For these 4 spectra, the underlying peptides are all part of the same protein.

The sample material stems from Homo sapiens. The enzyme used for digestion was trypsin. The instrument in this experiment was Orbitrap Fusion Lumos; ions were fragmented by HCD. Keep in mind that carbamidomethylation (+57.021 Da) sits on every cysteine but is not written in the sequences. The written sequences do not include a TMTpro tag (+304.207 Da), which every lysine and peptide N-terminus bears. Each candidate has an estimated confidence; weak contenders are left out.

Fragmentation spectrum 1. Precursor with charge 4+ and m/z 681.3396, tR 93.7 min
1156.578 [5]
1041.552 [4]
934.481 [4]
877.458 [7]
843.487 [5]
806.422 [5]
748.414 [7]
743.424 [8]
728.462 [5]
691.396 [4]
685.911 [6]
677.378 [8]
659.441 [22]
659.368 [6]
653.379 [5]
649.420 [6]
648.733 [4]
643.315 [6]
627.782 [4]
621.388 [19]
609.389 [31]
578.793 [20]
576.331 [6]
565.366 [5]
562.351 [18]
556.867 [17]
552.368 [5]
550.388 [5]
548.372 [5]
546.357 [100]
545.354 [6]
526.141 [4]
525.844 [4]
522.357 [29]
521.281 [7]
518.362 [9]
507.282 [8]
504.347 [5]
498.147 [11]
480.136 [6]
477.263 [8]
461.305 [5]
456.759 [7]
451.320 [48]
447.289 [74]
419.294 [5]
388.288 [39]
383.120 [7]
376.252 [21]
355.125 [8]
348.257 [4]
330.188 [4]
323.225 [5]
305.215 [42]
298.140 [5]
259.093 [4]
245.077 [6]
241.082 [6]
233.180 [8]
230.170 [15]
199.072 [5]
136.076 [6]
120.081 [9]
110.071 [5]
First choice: AAVLS(ph)DS(ph)EDEEKASAK [0.99]
Peak annotations: internal EE-H2O 241.082, internal ED 245.077, internal EE 259.093, cleaved tag 305.215, a1 348.257, b1 376.252, a2 419.294, b2 447.289, y1 451.320, y2-H2O 504.347, a3 518.362, y2 522.357, b3 546.357, y5²⁺ 556.867, internal EK 562.351, y3 609.389, y6²⁺ 621.388, b4 659.441, y7²⁺ 685.911, internal EEK 691.396, b5-H3PO4 728.462, y8²⁺ 743.424, internal DEEK 806.422, b6-H3PO4 843.487

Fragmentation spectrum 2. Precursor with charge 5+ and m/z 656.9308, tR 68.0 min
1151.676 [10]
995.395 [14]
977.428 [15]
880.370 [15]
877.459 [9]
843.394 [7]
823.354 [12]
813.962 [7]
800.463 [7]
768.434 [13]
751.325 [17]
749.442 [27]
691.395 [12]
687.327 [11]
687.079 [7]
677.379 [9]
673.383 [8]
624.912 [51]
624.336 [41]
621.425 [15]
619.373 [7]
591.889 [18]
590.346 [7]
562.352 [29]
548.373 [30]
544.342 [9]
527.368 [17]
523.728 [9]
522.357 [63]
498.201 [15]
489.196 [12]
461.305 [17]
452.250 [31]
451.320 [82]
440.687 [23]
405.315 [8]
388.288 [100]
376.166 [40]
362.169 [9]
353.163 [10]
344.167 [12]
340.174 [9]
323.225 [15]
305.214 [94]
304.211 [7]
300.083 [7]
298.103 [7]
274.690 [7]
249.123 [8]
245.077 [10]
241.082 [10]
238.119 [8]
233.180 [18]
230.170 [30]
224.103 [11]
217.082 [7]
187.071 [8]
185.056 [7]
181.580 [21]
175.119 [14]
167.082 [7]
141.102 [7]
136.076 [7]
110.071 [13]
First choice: M(ox)DS(ph)DEDEKEGEEEKVAK [0.99]
Peak annotations: cleaved tag 305.214, y1 451.320, b1 452.250, y2 522.357, y4²⁺ 527.368, y5²⁺ 591.889, internal KEG 619.373, y3 621.425, internal EKE-H2O 673.383, internal DEK 677.379, y10³⁺ 687.079, internal EKE 691.395, y8²⁺ 749.442, b4-H3PO4 751.325, y12³⁺ 768.434, y9²⁺ 813.962, b9-H3PO4²⁺ 843.394, b5-H3PO4 880.370, b6-H3PO4 995.395

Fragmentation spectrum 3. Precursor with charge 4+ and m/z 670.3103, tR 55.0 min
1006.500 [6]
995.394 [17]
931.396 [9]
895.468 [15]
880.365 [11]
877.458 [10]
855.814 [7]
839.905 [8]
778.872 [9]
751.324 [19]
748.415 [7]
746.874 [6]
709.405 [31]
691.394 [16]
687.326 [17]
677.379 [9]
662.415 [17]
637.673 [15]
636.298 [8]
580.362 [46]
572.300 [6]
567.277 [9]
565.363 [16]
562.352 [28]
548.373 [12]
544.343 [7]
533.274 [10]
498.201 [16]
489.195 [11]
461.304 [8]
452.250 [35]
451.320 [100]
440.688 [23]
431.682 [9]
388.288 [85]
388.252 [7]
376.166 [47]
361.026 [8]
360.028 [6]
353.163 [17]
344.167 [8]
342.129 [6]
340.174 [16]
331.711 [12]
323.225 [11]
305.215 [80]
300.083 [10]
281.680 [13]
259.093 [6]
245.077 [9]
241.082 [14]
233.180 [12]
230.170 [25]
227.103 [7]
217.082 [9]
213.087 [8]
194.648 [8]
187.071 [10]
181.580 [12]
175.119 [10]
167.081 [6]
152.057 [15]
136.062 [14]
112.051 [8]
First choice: M(ox)DS(ph)DEDEKEGEEEK [0.99]
Peak annotations: y2-H2O²⁺ 281.680, cleaved tag 305.215, y1 451.320, b1 452.250, y2-H2O 562.352, b2 567.277, y2 580.362, b3-H3PO4 636.298, internal DEK 677.379, y3-H2O 691.394, y3 709.405, internal EKEG 748.415, b4-H3PO4 751.324, b8-H3PO4²⁺ 778.872, y5-H2O 877.458, b5-H3PO4 880.365, y5 895.468, b6-H3PO4 995.394, y6-H2O 1006.500

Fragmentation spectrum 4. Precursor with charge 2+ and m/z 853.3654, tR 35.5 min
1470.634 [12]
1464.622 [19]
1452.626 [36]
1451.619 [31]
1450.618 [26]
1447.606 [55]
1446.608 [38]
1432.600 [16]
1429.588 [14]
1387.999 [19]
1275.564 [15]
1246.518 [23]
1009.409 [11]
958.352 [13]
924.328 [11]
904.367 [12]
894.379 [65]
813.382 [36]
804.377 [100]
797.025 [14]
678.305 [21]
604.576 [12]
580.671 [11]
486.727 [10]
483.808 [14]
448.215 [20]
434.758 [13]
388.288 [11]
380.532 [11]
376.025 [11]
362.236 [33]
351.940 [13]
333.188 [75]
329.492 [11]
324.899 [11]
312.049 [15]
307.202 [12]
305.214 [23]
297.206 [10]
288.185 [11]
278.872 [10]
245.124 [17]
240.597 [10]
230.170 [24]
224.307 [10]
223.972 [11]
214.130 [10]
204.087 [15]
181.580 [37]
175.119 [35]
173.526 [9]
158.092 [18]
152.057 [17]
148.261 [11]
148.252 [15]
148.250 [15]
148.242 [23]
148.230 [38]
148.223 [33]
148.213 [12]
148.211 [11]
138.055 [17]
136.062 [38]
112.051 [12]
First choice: GPAS(ph)DSETEDASR [0.99]
Peak annotations: y1-NH3 158.092, y1 175.119, y2-NH3 245.124, cleaved tag 305.214, y3 333.188, b1 362.236, y4 448.215, y6 678.305, precursor-H3PO4²⁺ 804.377, y8 894.379, y9 1009.409, y12-H3PO4 1246.518, b10-H3PO4 1275.564

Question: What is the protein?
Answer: Protein IWS1 homolog (IWS1, Q96ST2).

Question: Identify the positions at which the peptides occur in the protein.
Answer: GPASDSETEDASR (310-322), MDSDEDEKEGEEEK (375-388), MDSDEDEKEGEEEKVAK (375-391), AAVLSDSEDEEKASAK (394-409).

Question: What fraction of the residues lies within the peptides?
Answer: The peptides include 46 of the 819 residues of the protein (6%).